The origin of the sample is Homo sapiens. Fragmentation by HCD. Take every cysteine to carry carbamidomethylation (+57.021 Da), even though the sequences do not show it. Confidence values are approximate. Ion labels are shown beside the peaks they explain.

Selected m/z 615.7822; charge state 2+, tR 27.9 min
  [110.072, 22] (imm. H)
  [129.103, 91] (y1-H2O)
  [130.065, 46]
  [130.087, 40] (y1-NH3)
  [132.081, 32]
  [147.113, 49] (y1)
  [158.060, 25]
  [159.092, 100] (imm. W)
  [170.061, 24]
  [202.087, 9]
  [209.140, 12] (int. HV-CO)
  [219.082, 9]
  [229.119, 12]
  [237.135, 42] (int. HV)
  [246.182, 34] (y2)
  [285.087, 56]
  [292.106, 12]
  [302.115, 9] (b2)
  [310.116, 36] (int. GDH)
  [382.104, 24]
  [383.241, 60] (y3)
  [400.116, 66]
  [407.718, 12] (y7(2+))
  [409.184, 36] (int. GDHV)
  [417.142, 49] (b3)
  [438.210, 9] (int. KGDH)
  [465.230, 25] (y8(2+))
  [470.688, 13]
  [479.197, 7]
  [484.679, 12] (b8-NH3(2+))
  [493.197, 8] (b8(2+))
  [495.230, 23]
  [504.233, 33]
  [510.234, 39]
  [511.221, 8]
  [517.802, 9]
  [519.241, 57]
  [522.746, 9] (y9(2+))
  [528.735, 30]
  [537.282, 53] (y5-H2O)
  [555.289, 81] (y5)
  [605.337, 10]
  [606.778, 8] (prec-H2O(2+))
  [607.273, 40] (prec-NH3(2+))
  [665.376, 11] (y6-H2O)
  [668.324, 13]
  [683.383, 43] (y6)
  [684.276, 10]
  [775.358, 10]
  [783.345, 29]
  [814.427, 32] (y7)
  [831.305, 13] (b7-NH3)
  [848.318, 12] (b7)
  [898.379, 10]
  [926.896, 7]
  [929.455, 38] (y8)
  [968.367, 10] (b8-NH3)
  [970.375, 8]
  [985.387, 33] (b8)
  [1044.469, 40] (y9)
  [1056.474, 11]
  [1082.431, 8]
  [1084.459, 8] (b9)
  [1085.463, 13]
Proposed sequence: WDDMKGDHVK, 0.99
PTMs: none
Chemical formula: C53H79N15O17S
Precursor error: -0.0 ppm
Protein match: Tyrosine-protein kinase Fyn (FYN, P06241)
Position in protein: 192-201
Protein's organism: Homo sapiens
Order not fixed by the main ion series: G6-D7